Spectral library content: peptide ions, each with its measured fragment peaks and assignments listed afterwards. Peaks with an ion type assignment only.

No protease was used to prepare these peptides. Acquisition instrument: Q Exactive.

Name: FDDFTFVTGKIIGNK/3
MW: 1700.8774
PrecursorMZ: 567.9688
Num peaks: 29
147.113 4 y1
159.077 6 internal-TG
173.129 7 internal-VT-CO
201.124 6 internal-VT
221.128 35 internal-FT-CO
231.061 10 internal-DD
231.113 7 internal-FT-H2O
235.108 56 a2
249.124 26 internal-FT
261.156 9 y2
263.103 43 b2
287.171 5 internal-TGK
318.178 33 y3
346.140 18 internal-DFT-H2O
348.191 6 internal-TFV
364.150 8 internal-DFT
378.131 38 b3
400.255 9 internal-TGKI
415.758 12 y8 2+
431.262 21 y4
465.294 8 y9 2+
479.178 10 internal-DDFT
538.828 11 y10 2+
544.346 19 y5
589.350 11 y11 2+
729.463 27 y7
830.511 100 y8
929.578 42 y9
1076.645 24 y10
Estimated probability: 0.99